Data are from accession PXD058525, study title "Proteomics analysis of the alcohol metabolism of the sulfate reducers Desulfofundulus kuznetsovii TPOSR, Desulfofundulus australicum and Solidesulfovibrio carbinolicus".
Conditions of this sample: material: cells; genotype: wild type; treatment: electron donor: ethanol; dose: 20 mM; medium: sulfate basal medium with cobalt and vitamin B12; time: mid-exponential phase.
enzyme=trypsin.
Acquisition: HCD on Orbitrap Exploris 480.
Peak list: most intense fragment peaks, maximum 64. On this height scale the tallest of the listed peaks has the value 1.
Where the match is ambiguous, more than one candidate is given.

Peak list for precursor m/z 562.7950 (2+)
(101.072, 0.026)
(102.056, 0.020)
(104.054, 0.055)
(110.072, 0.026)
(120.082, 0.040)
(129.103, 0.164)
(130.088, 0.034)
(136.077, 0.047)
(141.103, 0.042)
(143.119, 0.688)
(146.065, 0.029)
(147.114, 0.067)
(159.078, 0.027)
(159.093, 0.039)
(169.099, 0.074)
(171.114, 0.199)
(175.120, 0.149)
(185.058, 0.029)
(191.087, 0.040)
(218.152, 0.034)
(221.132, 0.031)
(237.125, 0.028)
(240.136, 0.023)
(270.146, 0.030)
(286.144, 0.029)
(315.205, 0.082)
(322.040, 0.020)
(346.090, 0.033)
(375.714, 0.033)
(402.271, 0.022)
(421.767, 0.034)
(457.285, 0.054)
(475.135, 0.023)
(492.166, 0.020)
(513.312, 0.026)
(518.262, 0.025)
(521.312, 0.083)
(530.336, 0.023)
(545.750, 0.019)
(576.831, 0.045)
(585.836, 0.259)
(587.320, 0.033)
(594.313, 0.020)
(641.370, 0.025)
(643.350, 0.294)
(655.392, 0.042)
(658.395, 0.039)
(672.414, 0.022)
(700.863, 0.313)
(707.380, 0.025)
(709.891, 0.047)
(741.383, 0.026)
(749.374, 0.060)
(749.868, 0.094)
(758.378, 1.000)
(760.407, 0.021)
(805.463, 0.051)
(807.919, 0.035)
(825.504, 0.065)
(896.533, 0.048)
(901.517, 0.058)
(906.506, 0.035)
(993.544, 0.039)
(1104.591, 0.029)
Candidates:
1. MSTFQQALAK (90%)
Molecular formula: C49H81N13O15S
Theoretical neutral mass: 1123.5696 Da
Precursor error: +5.2 ppm
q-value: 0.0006
Protein: TolC family protein (C3Y92_01715, A0A4P6HH02)
Measured neutral mass: 1123.575 Da
Termini: one end was not made by the enzyme
Residues the ladder does not order: A7-L8
Peak annotations:
(101.072, 0.026) [imm Q]
(102.056, 0.020) [none]
(104.054, 0.055) [imm M]
(110.072, 0.026) [none]
(120.082, 0.040) [imm F]
(129.103, 0.164) [y1-H2O]
(130.088, 0.034) [y1-NH3]
(136.077, 0.047) [none]
(141.103, 0.042) [none]
(143.119, 0.688) [none]
(146.065, 0.029) [none]
(147.114, 0.067) [y1]
(159.078, 0.027) [none]
(159.093, 0.039) [none]
(169.099, 0.074) [none]
(171.114, 0.199) [none]
(175.120, 0.149) [none]
(185.058, 0.029) [none]
(191.087, 0.040) [a2]
(218.152, 0.034) [y2]
(221.132, 0.031) [none]
(237.125, 0.028) [none]
(240.136, 0.023) [none]
(270.146, 0.030) [none]
(286.144, 0.029) [none]
(315.205, 0.082) [none]
(322.040, 0.020) [none]
(346.090, 0.033) [none]
(375.714, 0.033) [none]
(402.271, 0.022) [y4]
(421.767, 0.034) [none]
(457.285, 0.054) [none]
(475.135, 0.023) [none]
(492.166, 0.020) [none]
(513.312, 0.026) [y5-NH3]
(518.262, 0.025) [none]
(521.312, 0.083) [none]
(530.336, 0.023) [y5]
(545.750, 0.019) [none]
(576.831, 0.045) [none]
(585.836, 0.259) [none]
(587.320, 0.033) [none]
(594.313, 0.020) [none]
(641.370, 0.025) [y6-NH3]
(643.350, 0.294) [none]
(655.392, 0.042) [none]
(658.395, 0.039) [y6]
(672.414, 0.022) [none]
(700.863, 0.313) [none]
(707.380, 0.025) [none]
(709.891, 0.047) [none]
(741.383, 0.026) [none]
(749.374, 0.060) [none]
(749.868, 0.094) [none]
(758.378, 1.000) [none]
(760.407, 0.021) [none]
(805.463, 0.051) [y7]
(807.919, 0.035) [none]
(825.504, 0.065) [none]
(896.533, 0.048) [none]
(901.517, 0.058) [none]
(906.506, 0.035) [y8]
(993.544, 0.039) [y9]
(1104.591, 0.029) [none]